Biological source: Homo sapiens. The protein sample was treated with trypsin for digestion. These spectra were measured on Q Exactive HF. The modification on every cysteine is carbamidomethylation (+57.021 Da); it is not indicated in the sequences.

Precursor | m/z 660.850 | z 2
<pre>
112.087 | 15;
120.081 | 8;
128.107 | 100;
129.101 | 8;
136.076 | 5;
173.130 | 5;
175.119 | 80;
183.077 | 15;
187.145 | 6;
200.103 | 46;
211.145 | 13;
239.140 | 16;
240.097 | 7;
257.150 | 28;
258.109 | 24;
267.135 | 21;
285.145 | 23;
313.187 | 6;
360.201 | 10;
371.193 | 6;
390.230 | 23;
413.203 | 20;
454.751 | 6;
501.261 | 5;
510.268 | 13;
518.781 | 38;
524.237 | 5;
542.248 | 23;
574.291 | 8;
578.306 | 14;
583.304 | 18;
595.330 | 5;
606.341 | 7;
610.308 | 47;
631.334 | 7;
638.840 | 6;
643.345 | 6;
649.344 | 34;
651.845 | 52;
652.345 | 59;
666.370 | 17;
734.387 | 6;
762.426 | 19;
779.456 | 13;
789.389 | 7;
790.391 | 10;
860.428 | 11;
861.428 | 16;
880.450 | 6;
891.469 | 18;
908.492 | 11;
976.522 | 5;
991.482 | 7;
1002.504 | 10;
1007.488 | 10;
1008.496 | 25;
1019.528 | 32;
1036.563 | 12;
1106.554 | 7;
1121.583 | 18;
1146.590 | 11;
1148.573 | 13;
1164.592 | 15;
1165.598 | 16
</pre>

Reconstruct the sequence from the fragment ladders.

The precursor at m/z 660.850 with charge 2+ has a neutral mass of 1319.685 Da.

The y series goes from the C-terminus, and its starting value is water plus a proton (19.018):
y1 175.119: +156.101 = R
y? 595.330: +420.211 = a gap, left open
y? 666.370: +71.040 = A
y? 779.456: +113.086 = L/I
y? 908.492: +129.036 = E
y? 1036.563: +128.071 = Q
y? 1165.598: +129.035 = E
From the final y ion to the full peptide (MH+): 155.09 = L/I with the terminal +42.01

b series from the N-terminal end, starting value H+ (1.007):
b2 285.145: +284.138 = maybe F + H; order not shown
b3 413.203: +128.058 = Q
b4 542.248: +129.045 = E
b? 1146.590: +604.342 = a gap, left open
Step from the final b ion to the whole peptide (MH+ - H2O): 156.09 = R

Reading, N- to C-terminus: (ac)-LEQELA(420.211 Da)R (unresolved stretches are given as masses). Each L may be isoleucine.

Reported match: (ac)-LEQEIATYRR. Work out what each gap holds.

420.211: TYR, 420.212 by calculation
The whole peptide comes to 1319.683 Da, against 1319.685 measured.

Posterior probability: 85%
Assigned peaks: 112.087 = imm. R-NH3, 128.107 = a1, 136.076 = imm. Y, 175.119 = y1, 240.097 = internal-EQ-H2O, 257.150 = a2, 258.109 = internal-EQ, 267.135 = b2-H2O, 285.145 = b2, 371.193 = internal-QEI, 390.230 = y6 2+, 413.203 = b3, 454.751 = y7 2+, 510.268 = y8-NH3 2+, 518.781 = y8 2+, 524.237 = b4-H2O, 542.248 = b4, 574.291 = y9-H2O 2+, 578.306 = y4-NH3, 583.304 = y9 2+, 595.330 = y4, 649.344 = y5-NH3, 651.845 = prec-H2O 2+, 652.345 = prec-NH3 2+, 666.370 = y5, 762.426 = y6-NH3, 779.456 = y6, 891.469 = y7-NH3, 908.492 = y7, 1019.528 = y8-NH3, 1036.563 = y8, 1146.590 = b9, 1148.573 = y9-NH3, 1165.598 = y9